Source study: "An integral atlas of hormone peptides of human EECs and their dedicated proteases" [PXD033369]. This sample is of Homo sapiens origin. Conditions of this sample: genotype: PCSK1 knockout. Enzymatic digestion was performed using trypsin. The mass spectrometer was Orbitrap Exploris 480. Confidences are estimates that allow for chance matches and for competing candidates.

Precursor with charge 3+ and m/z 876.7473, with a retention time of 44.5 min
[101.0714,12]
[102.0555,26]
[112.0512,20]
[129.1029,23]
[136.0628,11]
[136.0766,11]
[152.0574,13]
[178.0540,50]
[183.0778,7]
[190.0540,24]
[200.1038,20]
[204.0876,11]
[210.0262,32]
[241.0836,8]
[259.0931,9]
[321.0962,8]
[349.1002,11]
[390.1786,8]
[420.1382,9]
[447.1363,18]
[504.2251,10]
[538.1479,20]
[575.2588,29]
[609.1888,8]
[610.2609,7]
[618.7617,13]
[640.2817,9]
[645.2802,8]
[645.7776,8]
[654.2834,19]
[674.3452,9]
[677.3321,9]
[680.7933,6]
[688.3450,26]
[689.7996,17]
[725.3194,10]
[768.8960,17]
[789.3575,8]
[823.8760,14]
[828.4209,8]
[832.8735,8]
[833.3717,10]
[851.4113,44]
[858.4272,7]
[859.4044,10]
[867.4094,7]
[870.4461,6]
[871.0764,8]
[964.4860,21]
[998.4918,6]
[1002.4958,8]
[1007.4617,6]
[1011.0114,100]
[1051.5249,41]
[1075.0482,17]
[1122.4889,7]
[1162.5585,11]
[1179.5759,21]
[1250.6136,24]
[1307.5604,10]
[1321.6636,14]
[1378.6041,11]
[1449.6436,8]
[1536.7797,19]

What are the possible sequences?
AQGKYEGSGEDGGAAAQSLYIANHAY
P(correct): 0.99

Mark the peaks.
m/z 851.4113: y_7+
m/z 1051.5249: y_9+
m/z 575.2588: y_5+
m/z 102.0555: immonium E
m/z 688.3450: y_6+
m/z 1250.6136: y_11+
m/z 1179.5759: y_10+
m/z 964.4860: y_8+
m/z 200.1038: b_2+
m/z 654.2834: b_14++
m/z 689.7996: b_15++
m/z 823.8760: b_18-H2O++
m/z 1321.6636: y_12+
m/z 618.7617: b_13++
m/z 101.0714: immonium Q
m/z 1378.6041: b_15+
m/z 136.0766: immonium Y
m/z 1162.5585: y_10-NH3+
m/z 833.3717: b_18++ 13C
m/z 1307.5604: b_14+
m/z 725.3194: b_16++
m/z 504.2251: y_4+
m/z 677.3321: b_6+
m/z 789.3575: b_17++
m/z 1449.6436: b_16+
m/z 832.8735: b_18++
m/z 390.1786: y_3+
m/z 645.7776: b_14-NH3++
m/z 645.2802: b_14-H2O++
m/z 871.0764: prec-NH3+++
m/z 1122.4889: b_11+
m/z 867.4094: y_17-NH3++
m/z 610.2609: b_13-NH3++
m/z 183.0778: b_2-NH3+
m/z 680.7933: b_15-H2O++
m/z 1007.4617: b_10+

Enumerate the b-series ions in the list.
b2, b6, b10, b11, b13, b14, b15, b16, b17 and b18.

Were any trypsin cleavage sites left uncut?
Missed cleavages: 1; C-terminal to K4.

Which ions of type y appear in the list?
y3, y4, y5, y6, y7, y8, y9, y10, y11 and y12.

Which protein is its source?
Fructose-bisphosphate aldolase C (ALDOC, P09972), residues 339 to 364.